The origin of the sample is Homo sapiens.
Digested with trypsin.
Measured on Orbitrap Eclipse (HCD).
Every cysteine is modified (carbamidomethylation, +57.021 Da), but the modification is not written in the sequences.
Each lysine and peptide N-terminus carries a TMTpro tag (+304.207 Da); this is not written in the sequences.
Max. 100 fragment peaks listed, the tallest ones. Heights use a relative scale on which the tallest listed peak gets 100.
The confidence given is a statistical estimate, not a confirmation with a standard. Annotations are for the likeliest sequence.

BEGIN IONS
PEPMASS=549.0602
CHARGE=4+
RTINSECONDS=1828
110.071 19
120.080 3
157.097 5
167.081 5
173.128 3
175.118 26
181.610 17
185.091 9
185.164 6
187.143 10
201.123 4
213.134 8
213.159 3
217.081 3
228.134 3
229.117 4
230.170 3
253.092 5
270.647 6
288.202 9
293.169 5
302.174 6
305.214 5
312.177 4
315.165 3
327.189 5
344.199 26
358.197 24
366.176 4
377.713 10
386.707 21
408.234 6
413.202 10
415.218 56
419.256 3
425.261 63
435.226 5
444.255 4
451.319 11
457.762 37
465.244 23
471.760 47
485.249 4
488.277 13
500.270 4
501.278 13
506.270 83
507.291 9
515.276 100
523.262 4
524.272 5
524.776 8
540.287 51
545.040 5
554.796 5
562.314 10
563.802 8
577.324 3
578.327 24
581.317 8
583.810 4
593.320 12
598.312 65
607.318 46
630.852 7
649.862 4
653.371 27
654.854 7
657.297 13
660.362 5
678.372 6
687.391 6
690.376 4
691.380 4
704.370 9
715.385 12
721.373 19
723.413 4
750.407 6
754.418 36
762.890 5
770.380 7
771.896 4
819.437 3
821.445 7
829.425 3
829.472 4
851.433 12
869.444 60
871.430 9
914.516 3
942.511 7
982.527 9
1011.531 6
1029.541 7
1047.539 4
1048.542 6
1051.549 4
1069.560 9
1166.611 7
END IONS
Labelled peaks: y1 +R = 175.118, y2 +H = 312.177, y3 +I = 425.261, y3 2+ = 213.134, y5 +HQ = 690.376, y8 +TQQ = 1047.539, y8 2+ = 524.272, b2 +GG = 419.256, b5 +SPF = 750.407, b6 +A = 821.445, y3-NH3 = 408.234, y11-NH3 2+ = 678.372, b3-H2O = 488.277, immonium H = 110.071, immonium F = 120.080, tag ion = 305.214
Candidates:
1. GGSPFAIVITQQHQIHR: 98%
PTMs: only the fixed ones; Formula: C92[13C]7H158N28[15N]2O26; Calculated monoisotopic mass: 2192.2139 Da; Share of listed intensity explained: 13%; Cleavages seen: 8 of 16; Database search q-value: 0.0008; Organism: Homo sapiens; Neutral mass: 2192.212 Da; Residues whose order the peaks leave open: G1-G2, S3-F5, I7-I9, T10-Q12, H13-Q14